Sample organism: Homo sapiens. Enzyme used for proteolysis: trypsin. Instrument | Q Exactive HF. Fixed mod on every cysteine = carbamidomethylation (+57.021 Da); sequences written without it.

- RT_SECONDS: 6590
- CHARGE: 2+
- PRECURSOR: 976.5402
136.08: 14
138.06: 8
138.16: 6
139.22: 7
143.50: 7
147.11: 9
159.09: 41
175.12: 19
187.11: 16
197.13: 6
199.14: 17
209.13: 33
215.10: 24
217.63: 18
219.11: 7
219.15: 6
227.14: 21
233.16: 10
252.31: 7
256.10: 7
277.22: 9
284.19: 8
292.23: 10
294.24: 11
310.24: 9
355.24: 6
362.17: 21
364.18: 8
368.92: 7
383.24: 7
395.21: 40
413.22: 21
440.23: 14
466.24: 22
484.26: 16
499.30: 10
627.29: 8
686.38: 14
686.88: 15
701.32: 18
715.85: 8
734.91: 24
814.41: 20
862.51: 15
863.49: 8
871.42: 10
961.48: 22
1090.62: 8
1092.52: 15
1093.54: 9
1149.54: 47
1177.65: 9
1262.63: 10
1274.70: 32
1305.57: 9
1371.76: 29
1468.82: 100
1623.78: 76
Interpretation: (+26)-VTWAPPPSIDLTNFLVR
How sure: 0.80
Close rivals: none of these - 0.20
Observed mass: 1951.066 Da
Labelled peaks:
175.12 → y1
862.51 → y7
1090.62 → y9
1177.65 → y10
1274.70 → y11
1371.76 → y12
686.38 → y12++
1468.82 → y13
734.91 → y13++
227.14 → b2
413.22 → b3
484.26 → b4
209.13 → b2-H2O
395.21 → b3-H2O
466.24 → b4-H2O
199.14 → a2
159.09 → imm(W)
686.88 → y12++ isotope